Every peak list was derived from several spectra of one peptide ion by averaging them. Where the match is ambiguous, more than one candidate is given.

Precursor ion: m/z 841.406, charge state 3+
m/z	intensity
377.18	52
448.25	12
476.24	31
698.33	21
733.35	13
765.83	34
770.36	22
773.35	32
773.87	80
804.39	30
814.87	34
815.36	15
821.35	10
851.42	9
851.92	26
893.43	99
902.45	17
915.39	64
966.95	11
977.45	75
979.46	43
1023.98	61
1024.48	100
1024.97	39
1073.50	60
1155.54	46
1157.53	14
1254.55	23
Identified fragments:
* 915.39 = y9
* 1157.53 = y11
* 1254.55 = y12
* 773.35 = y15 2+
* 851.42 = y16 2+
* 1023.98 = y19 2+
* 1073.50 = y20 2+
* 770.36 = y21 3+
* 377.18 = b4
* 476.24 = b5
* 821.35 = b8
* 977.45 = b9
* 804.39 = b15 2+
* 893.43 = y17-NH3 2+
* 448.25 = a5
* 1024.48 = y19 2+ isotope
* 1024.97 = y19 2+ 2nd isotope
Assignment: AAAYVDETRPPPPLEPSGGPDEEK
Certainty: probable
Modified residues: none
Molecular formula: C110H168N28O40
Theoretical neutral mass: 2521.1973 Da
Intensity explained: 68%
Bond coverage: 8 of 23
Stretches of unproven order: D6-T8, L14-E15, P16-K24

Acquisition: Derived from Zea mays. Fragmentation used: CID.